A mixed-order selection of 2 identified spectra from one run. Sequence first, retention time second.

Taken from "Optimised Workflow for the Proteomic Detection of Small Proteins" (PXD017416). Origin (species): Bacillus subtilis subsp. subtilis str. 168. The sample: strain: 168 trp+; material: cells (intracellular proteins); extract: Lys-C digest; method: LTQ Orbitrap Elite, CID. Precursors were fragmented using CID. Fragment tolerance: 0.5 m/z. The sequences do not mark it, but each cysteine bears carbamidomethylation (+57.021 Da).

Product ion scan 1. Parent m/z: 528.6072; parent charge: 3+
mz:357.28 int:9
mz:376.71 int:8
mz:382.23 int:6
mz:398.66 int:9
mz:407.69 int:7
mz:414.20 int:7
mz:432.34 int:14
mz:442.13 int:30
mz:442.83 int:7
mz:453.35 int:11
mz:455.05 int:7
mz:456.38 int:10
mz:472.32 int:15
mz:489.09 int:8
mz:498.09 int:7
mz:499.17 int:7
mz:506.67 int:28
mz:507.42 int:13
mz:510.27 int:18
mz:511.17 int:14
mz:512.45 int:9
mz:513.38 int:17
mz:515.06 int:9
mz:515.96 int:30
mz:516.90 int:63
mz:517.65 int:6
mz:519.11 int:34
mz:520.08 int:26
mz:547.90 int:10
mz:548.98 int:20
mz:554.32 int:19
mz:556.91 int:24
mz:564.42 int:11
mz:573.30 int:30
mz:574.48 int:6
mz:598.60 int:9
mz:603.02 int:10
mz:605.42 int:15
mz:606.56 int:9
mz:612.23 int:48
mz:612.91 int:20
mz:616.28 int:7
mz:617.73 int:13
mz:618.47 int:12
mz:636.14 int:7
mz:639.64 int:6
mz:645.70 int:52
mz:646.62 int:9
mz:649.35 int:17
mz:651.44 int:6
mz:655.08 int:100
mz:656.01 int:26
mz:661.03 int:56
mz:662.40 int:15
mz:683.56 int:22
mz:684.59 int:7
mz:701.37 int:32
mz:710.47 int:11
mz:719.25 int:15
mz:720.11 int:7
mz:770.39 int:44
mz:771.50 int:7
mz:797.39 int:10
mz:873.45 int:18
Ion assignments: y3 at 357.28 | y7++ at 407.69 | y4 at 472.32 | y9++ at 515.96 | b10-H2O++ at 547.90 | b5 at 554.32 | y5 at 573.30 | y5 iso1 at 574.48 | b11-H2O++ at 605.42 | y6 at 701.37 | b13-H2O++ at 710.47 | b7 at 770.39 | b7 iso1 at 771.50
Hits: {"HSVMVTDLQTDPLK": 0.99}
Retention time: 32.8 min

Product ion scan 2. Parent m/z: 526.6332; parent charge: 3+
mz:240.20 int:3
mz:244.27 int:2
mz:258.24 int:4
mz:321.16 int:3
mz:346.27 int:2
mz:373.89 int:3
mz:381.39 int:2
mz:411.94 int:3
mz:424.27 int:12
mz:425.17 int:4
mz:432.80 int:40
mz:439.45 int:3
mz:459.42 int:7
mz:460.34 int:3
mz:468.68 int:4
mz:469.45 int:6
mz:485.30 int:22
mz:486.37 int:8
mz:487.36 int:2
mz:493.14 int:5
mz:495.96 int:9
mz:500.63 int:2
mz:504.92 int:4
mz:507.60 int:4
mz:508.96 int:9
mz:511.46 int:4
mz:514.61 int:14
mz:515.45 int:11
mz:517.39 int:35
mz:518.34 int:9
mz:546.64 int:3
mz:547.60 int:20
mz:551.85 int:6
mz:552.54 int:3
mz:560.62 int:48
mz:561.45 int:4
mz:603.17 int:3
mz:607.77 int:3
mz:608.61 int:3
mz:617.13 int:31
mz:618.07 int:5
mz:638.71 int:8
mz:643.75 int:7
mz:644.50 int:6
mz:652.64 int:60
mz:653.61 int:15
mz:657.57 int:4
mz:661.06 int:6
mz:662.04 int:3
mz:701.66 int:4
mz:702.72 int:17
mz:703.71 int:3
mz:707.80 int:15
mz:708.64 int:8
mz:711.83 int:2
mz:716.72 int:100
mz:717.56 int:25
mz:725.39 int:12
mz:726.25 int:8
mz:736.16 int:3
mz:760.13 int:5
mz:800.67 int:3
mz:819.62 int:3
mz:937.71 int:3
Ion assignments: y3 at 346.27 | y4 at 459.42 | y4 iso1 at 460.34 | y8++ at 469.45 | b4 at 485.30 | b4 iso1 at 486.37 | b8++ at 495.96 | y9++ at 547.60 | b9++ at 560.62 | b10++ at 617.13 | b11++ at 652.64 | b12-H2O++ or b12-NH3++ at 707.80 | b12++ at 716.72
Hits: {"RVNDRHVIEIAQK": 0.99}
Retention time: 13.0 min